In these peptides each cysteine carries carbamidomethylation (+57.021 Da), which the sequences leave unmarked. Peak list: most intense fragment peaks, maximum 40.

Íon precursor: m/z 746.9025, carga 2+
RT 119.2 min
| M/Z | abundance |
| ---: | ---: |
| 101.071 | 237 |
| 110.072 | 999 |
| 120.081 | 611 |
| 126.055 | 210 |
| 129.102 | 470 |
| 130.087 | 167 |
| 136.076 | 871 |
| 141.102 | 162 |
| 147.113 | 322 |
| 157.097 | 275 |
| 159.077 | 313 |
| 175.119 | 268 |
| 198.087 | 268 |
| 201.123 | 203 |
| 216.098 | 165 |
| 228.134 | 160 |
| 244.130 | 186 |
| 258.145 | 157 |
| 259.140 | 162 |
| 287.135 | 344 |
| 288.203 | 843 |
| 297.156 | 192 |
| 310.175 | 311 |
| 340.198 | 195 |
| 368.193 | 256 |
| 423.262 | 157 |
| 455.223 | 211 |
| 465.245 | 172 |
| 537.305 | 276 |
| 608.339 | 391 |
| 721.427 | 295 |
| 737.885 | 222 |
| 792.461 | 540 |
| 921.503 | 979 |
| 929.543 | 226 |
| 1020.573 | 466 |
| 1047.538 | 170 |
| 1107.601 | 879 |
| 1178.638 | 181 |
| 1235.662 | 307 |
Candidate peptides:
#1 VGTGASVEALANLYK (very strong, 99%)
Modified residues: none | Chemical formula: C66H109N17O22 | Matched intensity: 65% | Cleavages seen: 13 of 14 | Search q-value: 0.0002 | Protein match: AAEL009955-PA (AaeL_AAEL009955, Q16UB8) | Location: 345-359 | Precursor neutral mass: 1491.790 Da
Matched peaks: 129.102 = a2, 130.087 = y1-NH3, 136.076 = imm Y, 147.113 = y1, 157.097 = b2, 159.077 = int. GT, 198.087 = int. GTG-H2O, 216.098 = int. GTG, 228.134 = int. NL, 258.145 = b3, 287.135 = int. GTGA, 297.156 = b4-H2O, 310.175 = y2, 368.193 = b5-H2O, 423.262 = y3, 455.223 = b6-H2O, 537.305 = y4, 608.339 = y5, 721.427 = y6, 792.461 = y7, 921.503 = y8, 1020.573 = y9, 1107.601 = y10, 1178.638 = y11, 1235.662 = y12

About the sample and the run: The sample was prepared from Aedes aegypti aegypti. Recorded for this sample: material: eggshell from mature ovarian follicles; extract: 6 M guanidine hydrochloride extraction, gel band; time: 4 days after blood meal. The sample was digested using trypsin. MS instrument: Q Exactive Plus.